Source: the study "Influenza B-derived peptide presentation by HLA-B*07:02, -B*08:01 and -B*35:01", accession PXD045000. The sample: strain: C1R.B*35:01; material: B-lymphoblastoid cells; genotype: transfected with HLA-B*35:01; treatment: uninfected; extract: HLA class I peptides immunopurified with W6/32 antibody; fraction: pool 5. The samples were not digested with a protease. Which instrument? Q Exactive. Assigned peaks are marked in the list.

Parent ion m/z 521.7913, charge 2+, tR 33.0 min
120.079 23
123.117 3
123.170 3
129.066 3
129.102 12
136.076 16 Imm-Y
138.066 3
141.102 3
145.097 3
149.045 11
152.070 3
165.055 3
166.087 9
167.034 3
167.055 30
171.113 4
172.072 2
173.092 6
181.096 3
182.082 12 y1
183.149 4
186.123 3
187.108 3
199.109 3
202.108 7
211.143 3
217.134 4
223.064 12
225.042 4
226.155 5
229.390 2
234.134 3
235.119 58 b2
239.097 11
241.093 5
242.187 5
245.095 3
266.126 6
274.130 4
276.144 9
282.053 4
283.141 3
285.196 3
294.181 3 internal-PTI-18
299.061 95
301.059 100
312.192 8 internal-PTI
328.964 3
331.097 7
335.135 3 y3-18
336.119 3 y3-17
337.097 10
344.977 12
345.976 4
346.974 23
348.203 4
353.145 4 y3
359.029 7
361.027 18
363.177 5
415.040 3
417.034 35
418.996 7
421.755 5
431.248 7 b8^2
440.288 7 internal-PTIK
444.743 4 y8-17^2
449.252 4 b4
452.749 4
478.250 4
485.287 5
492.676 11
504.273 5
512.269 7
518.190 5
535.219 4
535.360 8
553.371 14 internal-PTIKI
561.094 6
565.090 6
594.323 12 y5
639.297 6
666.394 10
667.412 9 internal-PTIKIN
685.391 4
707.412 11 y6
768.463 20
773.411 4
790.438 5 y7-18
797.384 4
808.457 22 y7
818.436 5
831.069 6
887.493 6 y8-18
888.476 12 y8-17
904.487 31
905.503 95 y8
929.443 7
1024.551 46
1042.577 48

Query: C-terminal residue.
Y = tyrosine.

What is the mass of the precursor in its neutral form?
Multiplying (m/z − 1.00728) by 2 gives a neutral mass of 1041.568 Da.

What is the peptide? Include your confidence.
1. HPTIKINGY: secure, 99%

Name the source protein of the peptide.
Transcription factor p65 (RELA, Q04206), residues 58 to 66.